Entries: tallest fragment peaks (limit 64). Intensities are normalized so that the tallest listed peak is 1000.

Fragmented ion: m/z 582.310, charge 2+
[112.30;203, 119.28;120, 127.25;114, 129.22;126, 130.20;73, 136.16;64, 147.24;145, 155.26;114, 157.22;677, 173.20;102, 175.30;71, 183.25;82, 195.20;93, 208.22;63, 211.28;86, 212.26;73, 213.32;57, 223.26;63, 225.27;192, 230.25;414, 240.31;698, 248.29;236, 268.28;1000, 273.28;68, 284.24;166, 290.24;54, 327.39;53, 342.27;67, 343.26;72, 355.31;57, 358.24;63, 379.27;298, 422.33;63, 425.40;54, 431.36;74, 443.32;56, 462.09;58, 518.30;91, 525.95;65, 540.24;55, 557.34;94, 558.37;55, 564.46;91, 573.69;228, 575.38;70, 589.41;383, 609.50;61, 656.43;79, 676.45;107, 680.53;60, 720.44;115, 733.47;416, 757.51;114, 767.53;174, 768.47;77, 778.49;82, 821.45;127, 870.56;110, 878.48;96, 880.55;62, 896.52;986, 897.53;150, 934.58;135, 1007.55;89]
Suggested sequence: (+26)-LQYGSPIMTK
Est. probability: 85%
Theoretical neutral mass: 1162.6056 Da
Matched intensity: 60%
Cleavages seen: 7 of 9
Protein: Putative major capsid protein (SPN3US_0075, G5DEG8)
Residues: 464-473
Protein's organism: Salmonella phage
Residues the ladder does not order: L1-Q2, P6-I7
Ions assigned:
a1 112.30
y1-H2O 129.22
imm. Y 136.16
y1 147.24
y2-H2O 230.25
a2 240.31
y2 248.29
b2 268.28
y3 379.27
b3 431.36
b5-H2O 557.34
prec-H2O++ 573.69
b5 575.38
y5 589.41
y6 676.45
y7 733.47
a7 757.51
b7-H2O 767.53
y8-H2O 878.48
y8 896.52
y8 isotope 897.53
y9-NH3 1007.55

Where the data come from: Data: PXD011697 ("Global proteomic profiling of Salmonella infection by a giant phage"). Sample organism: Salmonella phage SPN3US. Enzyme used for proteolysis: trypsin. MS instrument: Orbitrap Fusion Lumos. Fragment masses are of low resolution, good to about 0.5 m/z.